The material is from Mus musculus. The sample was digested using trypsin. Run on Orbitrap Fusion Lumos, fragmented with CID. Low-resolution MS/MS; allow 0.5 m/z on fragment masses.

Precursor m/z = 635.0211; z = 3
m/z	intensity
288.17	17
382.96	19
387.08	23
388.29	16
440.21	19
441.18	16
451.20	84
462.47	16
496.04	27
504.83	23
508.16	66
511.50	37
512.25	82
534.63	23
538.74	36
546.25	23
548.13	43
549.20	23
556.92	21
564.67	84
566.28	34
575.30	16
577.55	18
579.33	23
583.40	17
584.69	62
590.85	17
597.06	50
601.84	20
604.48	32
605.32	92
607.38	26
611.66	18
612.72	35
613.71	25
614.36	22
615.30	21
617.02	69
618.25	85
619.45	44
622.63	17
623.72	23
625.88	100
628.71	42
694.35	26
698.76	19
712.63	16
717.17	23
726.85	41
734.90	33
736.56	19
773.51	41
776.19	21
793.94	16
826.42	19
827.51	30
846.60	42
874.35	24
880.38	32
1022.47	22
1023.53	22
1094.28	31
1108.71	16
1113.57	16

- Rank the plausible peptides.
  * [TMTpro]-YVM[Oxidation]LPVADQDK[TMTpro] [99%]

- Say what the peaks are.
  * 605.32 = b8++
* 451.20 = y1+
* 512.25 = b6++
* 548.13 = b7++
* 726.85 = b10++
* 538.74 = y7++
* 566.28 = y2+
* 880.38 = y5+
* 827.51 = b4+
* 694.35 = y3+
* 440.21 = a1+

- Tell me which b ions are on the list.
  b4, b6, b7, b8 and b10.